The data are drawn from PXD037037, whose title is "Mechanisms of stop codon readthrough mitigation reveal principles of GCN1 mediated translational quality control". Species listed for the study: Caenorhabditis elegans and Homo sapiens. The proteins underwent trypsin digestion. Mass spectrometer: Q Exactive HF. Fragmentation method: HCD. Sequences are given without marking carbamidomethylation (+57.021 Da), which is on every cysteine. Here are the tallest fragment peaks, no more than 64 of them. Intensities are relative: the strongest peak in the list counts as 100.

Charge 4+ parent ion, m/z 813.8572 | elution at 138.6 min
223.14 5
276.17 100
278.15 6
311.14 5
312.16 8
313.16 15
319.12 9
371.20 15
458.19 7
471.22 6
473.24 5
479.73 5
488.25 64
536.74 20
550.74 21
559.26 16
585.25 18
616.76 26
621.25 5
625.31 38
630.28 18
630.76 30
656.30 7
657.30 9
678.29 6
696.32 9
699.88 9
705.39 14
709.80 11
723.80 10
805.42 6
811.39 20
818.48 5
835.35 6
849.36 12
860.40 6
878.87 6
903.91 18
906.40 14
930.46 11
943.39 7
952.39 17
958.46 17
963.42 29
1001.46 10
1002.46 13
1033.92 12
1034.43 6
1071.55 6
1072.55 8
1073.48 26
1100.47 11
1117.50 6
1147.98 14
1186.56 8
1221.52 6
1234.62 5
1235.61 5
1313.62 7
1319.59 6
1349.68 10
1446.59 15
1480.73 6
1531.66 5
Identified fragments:
  276.17 y2
  488.25 y4
  625.31 y5
  630.76 b11²⁺
  963.42 b9
  1073.48 y8
  550.74 b10²⁺
  811.39 y6
  903.91 y15²⁺
  630.28 b6
  952.39 b17²⁺
  958.46 y7
  313.16 y5²⁺
  371.20 b3
  1446.59 b12
  906.40 b8
  1147.98 b20²⁺
  1033.92 b18²⁺
  1100.47 b10
  723.80 b12²⁺
  1186.56 y9
  458.19 int PGSSE
  943.39 b17-H2O²⁺
  878.87 b16-H2O²⁺
  471.22 y4-NH3
  835.35 b15-H2O²⁺
  479.73 y7²⁺
  621.25 int PGSSEY
Sequence: RVDGSDFEGHCWPGSSEYLDFWHPDTR
Probability: 0.99
Monoisotopic mass: 3251.3792 Da
Matched intensity: 63%
Protein match: Glucosidase II subunit alpha (aagr-3, Q20239)
Location: 466-492
Protein's organism: Caenorhabditis elegans
Observed mass: 3251.400 Da
Residues whose order the peaks leave open: R1-D3, G4-D6, F7-E8, P13-E17, P24-D25, T26-R27